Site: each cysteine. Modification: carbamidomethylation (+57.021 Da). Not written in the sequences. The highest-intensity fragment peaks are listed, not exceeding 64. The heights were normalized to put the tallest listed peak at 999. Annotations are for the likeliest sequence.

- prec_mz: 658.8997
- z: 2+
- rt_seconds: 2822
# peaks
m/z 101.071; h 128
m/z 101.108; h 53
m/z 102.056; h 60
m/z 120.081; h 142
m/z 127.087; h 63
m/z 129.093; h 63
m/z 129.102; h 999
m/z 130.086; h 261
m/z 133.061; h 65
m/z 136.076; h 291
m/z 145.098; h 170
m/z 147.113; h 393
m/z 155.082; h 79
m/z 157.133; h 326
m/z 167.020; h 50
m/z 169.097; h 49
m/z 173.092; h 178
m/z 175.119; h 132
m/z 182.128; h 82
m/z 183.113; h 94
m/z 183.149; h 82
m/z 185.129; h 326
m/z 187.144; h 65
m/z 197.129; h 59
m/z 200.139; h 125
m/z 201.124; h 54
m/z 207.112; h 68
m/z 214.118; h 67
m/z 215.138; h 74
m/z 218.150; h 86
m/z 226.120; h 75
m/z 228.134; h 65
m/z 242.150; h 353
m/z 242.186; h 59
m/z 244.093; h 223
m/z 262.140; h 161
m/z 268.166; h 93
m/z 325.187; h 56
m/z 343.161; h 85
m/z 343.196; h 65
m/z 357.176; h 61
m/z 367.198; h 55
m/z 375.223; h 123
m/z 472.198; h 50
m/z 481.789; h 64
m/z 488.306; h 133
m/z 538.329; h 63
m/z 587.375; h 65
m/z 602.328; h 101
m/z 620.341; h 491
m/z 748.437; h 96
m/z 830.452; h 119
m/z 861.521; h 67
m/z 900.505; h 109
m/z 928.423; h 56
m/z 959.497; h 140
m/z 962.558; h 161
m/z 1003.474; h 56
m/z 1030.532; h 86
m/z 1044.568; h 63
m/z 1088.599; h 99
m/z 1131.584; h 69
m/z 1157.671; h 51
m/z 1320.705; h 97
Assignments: 147.113 [y1]; 367.198 [y3]; 620.341 [y6]; 748.437 [y7]; 861.521 [y8]; 481.789 [y9++]; 538.329 [y10++]; 242.150 [b3]; 129.102 [y1-H2O]; 130.086 [y1-NH3]; 101.071 [a2]; 214.118 [int. GVG]; 101.108 [imm(K)]; 136.076 [imm(Y)]
Assignment: AGLITLKPGVGYK (confidence 0.99)
Mods: none; Mass error: -1.2 ppm; Explained intensity: 40%; Backbone bonds with an ion: 7 of 12; Measured neutral mass: 1315.785 Da; Order taken from the database: A1-L3, P8-V10, G11-Y12

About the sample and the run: The protein sample was treated with trypsin for digestion. Instrument: Q Exactive (fragmentation by HCD).